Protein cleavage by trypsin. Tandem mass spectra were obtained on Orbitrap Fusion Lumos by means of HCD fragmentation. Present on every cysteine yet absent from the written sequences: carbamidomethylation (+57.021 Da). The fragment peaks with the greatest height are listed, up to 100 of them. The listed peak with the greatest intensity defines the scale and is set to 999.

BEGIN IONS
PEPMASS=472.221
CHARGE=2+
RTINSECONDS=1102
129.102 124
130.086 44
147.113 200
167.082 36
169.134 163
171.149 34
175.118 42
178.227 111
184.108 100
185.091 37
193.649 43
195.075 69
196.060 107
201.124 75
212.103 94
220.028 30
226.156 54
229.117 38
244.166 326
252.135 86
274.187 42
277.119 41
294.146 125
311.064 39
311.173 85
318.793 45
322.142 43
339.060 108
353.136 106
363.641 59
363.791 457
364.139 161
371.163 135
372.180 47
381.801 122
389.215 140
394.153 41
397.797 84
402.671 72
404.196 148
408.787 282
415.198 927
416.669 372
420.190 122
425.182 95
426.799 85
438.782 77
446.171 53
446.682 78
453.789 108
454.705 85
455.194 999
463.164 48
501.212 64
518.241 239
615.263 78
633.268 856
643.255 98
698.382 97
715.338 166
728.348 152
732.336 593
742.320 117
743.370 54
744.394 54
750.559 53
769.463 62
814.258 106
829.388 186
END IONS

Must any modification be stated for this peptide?
None to report.

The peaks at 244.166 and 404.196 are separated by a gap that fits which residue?
The residue matching the gap of 160.030 is cysteine (C) with carbamidomethylation, residue mass 160.031.

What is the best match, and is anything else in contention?
NPVDNCPK 0.99

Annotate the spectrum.
y1-H2O (129.102), y1-NH3 (130.086), y1 (147.113), a2 (184.108), b2-NH3 (195.075), b2 (212.103), y2-H2O (226.156), y2 (244.166), b3-NH3 (294.146), b3 (311.173), y3 (404.196), y7^2+ (415.198), y4-NH3 (501.212), y4 (518.241), y5-H2O (615.263), y5 (633.268), y6 (732.336), y7 (829.388)

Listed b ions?
b2 and b3.

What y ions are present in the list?
y1, y2, y3, y4, y5, y6 and y7.